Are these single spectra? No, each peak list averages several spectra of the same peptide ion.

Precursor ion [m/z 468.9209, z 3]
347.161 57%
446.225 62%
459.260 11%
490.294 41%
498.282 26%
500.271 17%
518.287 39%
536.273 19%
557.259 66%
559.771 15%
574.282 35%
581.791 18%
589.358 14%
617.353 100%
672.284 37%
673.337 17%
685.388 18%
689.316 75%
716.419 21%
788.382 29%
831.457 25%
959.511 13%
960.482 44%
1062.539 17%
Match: FKEIVVDQVGDR 0.99
Calculated mass: 1403.7409 Da | Matched intensity: 77% | Protein's organism: Zea mays
Fragment ions: 617.353 b(5); 689.316 y(6); 557.259 y(5)-NH3; 446.225 y(4); 347.161 y(3); 490.294 a(4); 518.287 b(4); 672.284 y(6)-NH3; 574.282 y(5); 788.382 y(7); 831.457 b(7); 716.419 b(6); 500.271 b(4)-H2O; 589.358 a(5); 959.511 b(8)

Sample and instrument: Derived from Zea mays. Fragmentation by CID.